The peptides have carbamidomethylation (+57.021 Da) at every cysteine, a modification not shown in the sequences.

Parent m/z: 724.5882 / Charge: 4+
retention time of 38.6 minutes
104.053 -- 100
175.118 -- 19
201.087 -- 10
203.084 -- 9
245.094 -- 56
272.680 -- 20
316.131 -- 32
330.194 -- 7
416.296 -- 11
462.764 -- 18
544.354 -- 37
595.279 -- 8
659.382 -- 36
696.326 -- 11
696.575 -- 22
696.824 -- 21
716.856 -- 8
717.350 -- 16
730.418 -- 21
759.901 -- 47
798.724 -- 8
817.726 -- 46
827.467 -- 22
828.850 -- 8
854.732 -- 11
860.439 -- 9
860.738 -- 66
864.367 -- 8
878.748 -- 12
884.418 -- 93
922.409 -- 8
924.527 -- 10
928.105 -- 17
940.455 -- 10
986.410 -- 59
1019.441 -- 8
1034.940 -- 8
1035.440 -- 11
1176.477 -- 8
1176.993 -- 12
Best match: (+42.01)-AMAEGERTECAEPPRDEPPADGALKR (confidence 99%)
Chemical formula: C118H191N37O44S2; Calculated monoisotopic mass: 2894.3287 Da; Matched intensity: 88%; Backbone bonds with an ion: 14 of 25; Protein: Serine/threonine-protein phosphatase 5 (PPP5C, P53041); Precursor neutral mass: 2894.324 Da
Fragment ions:
104.053,M immonium
175.118,y1
201.087,internal AE
203.084,internal MA
245.094,b2
272.680,y5²⁺
316.131,b3
330.194,y6²⁺
416.296,y3
462.764,y9²⁺
544.354,y5
595.279,internal PPRDE
659.382,y6
696.326,y25⁴⁺
696.575,y25⁴⁺ iso1
696.824,y25⁴⁺ iso2
730.418,y7
759.901,y14²⁺
798.724,y21³⁺
817.726,y22³⁺
827.467,y8
860.738,y23³⁺
864.367,b15²⁺
884.418,y24³⁺
924.527,y9
928.105,y25³⁺
986.410,b17²⁺
1034.940,b18²⁺
1035.440,b18²⁺ iso1

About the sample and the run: Sample: Homo sapiens. The sample: extract: whole proteome; method: triplex SILAC (light/medium/heavy), basic reversed-phase fractionation, Q Exactive; silac mix: light lenalidomide 1 uM, medium lenalidomide 10 uM, heavy DMSO; fraction: 07. Digested with trypsin. Fragmented by HCD.